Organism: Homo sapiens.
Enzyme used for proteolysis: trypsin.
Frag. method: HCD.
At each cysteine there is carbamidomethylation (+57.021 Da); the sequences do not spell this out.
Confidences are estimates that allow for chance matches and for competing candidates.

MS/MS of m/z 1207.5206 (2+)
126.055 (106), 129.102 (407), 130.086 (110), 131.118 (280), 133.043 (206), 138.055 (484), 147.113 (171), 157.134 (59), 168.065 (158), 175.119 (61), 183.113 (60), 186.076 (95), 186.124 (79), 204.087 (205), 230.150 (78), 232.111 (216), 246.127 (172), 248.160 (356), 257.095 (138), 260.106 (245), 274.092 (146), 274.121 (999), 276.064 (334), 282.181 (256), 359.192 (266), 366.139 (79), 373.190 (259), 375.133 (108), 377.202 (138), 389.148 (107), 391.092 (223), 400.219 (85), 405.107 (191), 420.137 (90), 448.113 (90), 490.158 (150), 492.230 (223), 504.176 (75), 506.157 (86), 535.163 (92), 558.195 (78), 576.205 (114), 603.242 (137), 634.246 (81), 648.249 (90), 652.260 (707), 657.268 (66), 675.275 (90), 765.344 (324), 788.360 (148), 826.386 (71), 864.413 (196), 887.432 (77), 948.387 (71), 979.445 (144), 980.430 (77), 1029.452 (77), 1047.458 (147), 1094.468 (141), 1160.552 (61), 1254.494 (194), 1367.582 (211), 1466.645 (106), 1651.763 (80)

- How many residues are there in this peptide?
  20 residues in total.

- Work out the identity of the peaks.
  y1 (147.113); y2 (248.160); y3 (377.202); y4 (492.230); y5 (652.260); y6 (765.344); y7 (864.413); y8 (979.445); y9 (1094.468); y10 (1254.494); y11 (1367.582); y12 (1466.645); y14 (1651.763); y14++ (826.386); b2 (274.121); b3 (373.190); b5 (648.249); b8 (948.387); b9 (1047.458); b10 (1160.552); y1-H2O (129.102); y1-NH3 (130.086); y2-H2O (230.150); y3-H2O (359.192); y5-H2O (634.246); b9-H2O (1029.452); a2 (246.127); internal GK (186.124); internal CV-CO (232.111); internal CV (260.106); internal CD (276.064); internal VCD (375.133); internal LCD (389.148); internal CDN(deam) (391.092); internal N(deam)GKV (400.219); internal CDE (405.107); internal CVC (420.137); internal CDN(deam)G (448.113); internal VCDN(deam) (490.158); internal LCDD (504.176); internal CDET (506.157); internal CVCD (535.163); imm C(cam) (133.043)

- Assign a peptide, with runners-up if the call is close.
  ICVCDN(deam)GKVLCDDVICDETK
Chance of being right: 99%